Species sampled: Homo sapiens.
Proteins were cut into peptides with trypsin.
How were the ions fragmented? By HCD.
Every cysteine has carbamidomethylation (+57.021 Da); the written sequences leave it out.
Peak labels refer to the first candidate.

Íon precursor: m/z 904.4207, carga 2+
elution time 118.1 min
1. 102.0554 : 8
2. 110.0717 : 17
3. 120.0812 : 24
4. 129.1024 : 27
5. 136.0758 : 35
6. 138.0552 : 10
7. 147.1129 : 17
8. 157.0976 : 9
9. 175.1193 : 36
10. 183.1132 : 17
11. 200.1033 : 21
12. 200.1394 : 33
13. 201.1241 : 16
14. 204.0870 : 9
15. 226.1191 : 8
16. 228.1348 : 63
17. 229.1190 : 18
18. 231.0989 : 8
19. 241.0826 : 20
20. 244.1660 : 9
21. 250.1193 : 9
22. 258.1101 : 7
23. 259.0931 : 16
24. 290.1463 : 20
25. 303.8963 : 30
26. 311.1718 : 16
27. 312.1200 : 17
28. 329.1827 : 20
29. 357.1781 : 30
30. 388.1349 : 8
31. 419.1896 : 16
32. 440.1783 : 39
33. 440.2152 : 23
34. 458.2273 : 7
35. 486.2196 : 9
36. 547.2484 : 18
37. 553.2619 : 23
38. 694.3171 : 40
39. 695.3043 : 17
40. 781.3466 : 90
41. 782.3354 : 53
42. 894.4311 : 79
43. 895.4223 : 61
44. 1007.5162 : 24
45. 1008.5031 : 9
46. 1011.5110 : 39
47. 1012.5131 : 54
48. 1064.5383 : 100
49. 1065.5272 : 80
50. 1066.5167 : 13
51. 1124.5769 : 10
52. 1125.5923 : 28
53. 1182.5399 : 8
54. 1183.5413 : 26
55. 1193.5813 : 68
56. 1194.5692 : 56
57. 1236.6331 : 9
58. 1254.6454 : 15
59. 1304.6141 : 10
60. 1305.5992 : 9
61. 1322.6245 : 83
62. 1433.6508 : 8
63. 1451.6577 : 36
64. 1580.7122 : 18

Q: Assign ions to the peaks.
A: y1 at 175.1193 | y2 at 290.1463 | y3 at 419.1896 | y4 at 547.2484 | y5 at 694.3171 | y6 at 781.3466 | y7 at 894.4311 | y8 at 1007.5162 | y9 at 1064.5383 | y10 at 1193.5813 | y11 at 1322.6245 | y12 at 1451.6577 | y13 at 1580.7122 | b3 at 228.1348 | b4 at 357.1781 | b5 at 486.2196 | y11-H2O at 1304.6141 | y11-NH3 at 1305.5992 | y12-H2O at 1433.6508 | a3 at 200.1394 | a4 at 329.1827 | a5 at 458.2273 | p-H2O²⁺ at 895.4223 | GV-CO internal at 129.1024 | GV internal at 157.0976 | LS-H2O internal at 183.1132 | LS internal at 201.1241 | VE internal at 229.1190 | EE-CO internal at 231.0989 | EE-H2O internal at 241.0826 | QE internal at 258.1101 | EE internal at 259.0931 | EEQ[+0.9840] internal at 388.1349 | E immonium at 102.0554 | F immonium at 120.0812

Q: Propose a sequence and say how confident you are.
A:
1. AGVEEQ[+0.9840]EGLLSFQEDR, 98%

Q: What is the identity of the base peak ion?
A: mz=1064.5383; ion=y9; description=the last 9 residues (GLLSFQEDR), charge 1+

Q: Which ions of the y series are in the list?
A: y1, y2, y3, y4, y5, y6, y7, y8, y9, y10, y11, y12 and y13.

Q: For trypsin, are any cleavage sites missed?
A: Zero.

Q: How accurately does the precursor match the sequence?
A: Computed m/z 904.4209, giving -0.2 ppm error.